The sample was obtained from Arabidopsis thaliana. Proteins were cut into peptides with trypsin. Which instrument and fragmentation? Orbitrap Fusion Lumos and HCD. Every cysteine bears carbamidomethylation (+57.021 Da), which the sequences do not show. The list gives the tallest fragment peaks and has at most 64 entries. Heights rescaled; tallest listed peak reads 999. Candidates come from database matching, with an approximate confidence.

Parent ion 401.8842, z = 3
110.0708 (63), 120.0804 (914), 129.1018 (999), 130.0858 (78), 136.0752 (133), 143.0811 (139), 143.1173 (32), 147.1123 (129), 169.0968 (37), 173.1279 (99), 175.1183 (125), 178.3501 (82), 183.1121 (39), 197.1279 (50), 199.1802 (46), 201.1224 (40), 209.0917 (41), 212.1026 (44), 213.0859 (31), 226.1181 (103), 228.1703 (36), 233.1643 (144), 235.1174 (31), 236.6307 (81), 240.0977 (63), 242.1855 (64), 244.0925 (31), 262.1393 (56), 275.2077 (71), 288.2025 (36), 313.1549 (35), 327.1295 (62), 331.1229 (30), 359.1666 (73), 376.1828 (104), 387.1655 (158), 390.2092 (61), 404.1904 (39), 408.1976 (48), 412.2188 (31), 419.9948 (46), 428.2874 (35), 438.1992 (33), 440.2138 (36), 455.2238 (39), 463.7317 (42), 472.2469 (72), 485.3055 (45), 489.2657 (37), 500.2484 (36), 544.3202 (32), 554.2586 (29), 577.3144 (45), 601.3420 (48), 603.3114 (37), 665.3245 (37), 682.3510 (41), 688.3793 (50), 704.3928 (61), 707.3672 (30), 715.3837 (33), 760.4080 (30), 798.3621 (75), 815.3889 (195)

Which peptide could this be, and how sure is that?
FLKPDNLNKD, 0.99

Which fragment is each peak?
120.0804 → imm. F
233.1643 → a2+
262.1393 → y2+
327.1295 → int. PDN
376.1828 → y3+
408.1976 → y7++
440.2138 → int. PDNL
455.2238 → int. KPDN
463.7317 → y8-NH3++
472.2469 → y8++
489.2657 → y4+
554.2586 → int. PDNLN
601.3420 → b5+
603.3114 → y5+
682.3510 → int. PDNLNK
715.3837 → b6+
798.3621 → y7-NH3+
815.3889 → y7+

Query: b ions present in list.
b5 and b6.